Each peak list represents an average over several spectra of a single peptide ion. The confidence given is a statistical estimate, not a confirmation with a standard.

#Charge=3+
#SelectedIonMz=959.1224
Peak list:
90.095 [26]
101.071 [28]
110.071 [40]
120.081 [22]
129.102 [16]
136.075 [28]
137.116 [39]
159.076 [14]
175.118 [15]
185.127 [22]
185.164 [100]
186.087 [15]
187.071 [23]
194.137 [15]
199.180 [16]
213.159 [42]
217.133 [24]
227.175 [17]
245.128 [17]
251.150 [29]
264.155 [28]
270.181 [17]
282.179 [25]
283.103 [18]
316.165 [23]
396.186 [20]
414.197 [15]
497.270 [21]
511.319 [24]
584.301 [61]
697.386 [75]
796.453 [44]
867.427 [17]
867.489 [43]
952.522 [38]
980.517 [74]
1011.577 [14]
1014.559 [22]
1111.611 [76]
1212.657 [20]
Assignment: VLGENGQEAVGSM(+57.02)GDDTPFAVLSSQPR(+57.02) (40%); alternatively VLGENGQEAVGSMGDD(+57.02)TPFAVLSSQPR(+57.02) (5%); alternatively VLGENGQEAVGSMGD(+57.02)DTPFAVLSSQPR(+57.02) (5%)
The fragments leave the site open.
Matched peaks (first sequence): 101.071 = imm(Q), 120.081 = imm(F), 185.164 = a2, 213.159 = b2, 270.181 = b3, 316.165 = y5(2+)

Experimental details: Organism(s): Escherichia coli. The technique used to fragment the peptides was HCD.